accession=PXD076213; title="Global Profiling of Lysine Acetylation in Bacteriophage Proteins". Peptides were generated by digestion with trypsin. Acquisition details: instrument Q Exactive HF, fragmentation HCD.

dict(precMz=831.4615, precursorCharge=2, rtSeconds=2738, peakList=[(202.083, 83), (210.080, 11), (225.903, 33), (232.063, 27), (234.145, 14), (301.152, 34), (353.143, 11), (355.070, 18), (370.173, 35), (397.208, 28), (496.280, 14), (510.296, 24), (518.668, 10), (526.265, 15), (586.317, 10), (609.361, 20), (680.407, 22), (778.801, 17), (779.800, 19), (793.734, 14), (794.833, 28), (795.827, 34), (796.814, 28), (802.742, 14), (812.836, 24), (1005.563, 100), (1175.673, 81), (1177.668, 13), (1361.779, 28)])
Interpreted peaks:
y9: 1005.56
b2: 202.08
y11: 1175.67
b4-H2O: 370.17
b3: 301.15
y3: 397.21
y13: 1361.78
int(PLDAL): 510.30
y6: 680.41
y5: 609.36
b6-H2O: 526.27
y2: 234.15
y4: 496.28
Peptide matches:
1. SNVSVGLPLDALVYSK, probability 99%
Modified residues: none
Calculated monoisotopic mass: 1660.9036 Da
Precursor error: +2.9 ppm
Matched intensity: 61%